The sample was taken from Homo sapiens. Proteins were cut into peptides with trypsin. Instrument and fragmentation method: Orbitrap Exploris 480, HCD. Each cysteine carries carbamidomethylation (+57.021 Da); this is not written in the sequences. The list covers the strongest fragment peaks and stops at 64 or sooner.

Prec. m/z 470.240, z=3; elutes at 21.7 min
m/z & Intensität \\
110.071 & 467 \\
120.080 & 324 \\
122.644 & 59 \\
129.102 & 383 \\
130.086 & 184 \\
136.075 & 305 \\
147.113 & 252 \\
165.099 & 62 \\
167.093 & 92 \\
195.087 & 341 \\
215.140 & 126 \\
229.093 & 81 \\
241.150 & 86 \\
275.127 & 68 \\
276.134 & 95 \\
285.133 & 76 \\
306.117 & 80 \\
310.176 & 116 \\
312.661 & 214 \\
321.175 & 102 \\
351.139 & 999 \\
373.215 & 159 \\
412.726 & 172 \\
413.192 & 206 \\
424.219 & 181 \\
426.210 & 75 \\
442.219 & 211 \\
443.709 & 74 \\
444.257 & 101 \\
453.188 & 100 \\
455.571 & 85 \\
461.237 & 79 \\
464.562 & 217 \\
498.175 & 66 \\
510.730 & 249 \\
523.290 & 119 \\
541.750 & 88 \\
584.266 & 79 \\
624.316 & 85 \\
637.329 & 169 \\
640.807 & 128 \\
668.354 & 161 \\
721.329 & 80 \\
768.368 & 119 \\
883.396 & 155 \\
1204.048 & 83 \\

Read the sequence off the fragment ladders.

The 3+ precursor at m/z 470.240 corresponds to a neutral mass of 1407.698 Da.

The y-ion series, read from the C-terminus, with a start of 19.018 (water plus a proton):
y1 147.113: +128.095 = K
y2 310.176: +163.063 = Y
y3 424.219: +114.043 = N
y4 523.290: +99.071 = V
y5 637.329: +114.039 = N
y6 768.368: +131.039 = M
y7 883.396: +115.028 = D
Taking the last y ion from MH+ leaves 525.31 = a stretch of undetermined residues

Partial sequence: {525.31}DMNVNYK.

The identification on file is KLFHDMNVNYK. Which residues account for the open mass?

525.31 Da is KLFH, whose residues add up to 525.306.
Whole peptide: calculated 1407.697 Da, measured 1407.698.

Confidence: 0.99
Identified fragments:
| m/z | ion |
|---|---|
| 110.071 | immonium H |
| 120.080 | immonium F |
| 129.102 | y1-H2O |
| 130.086 | y1-NH3 |
| 136.075 | immonium Y |
| 147.113 | y1 |
| 285.133 | int(FH) |
| 310.176 | y2 |
| 312.661 | b5-NH3^2 |
| 321.175 | b5^2 |
| 424.219 | y3 |
| 464.562 | parent-NH3^3 |
| 498.175 | int(HDMN) |
| 510.730 | y8^2 |
| 523.290 | y4 |
| 584.266 | y9^2 |
| 624.316 | b5-NH3 |
| 637.329 | y5 |
| 640.807 | y10^2 |
| 768.368 | y6 |
| 883.396 | y7 |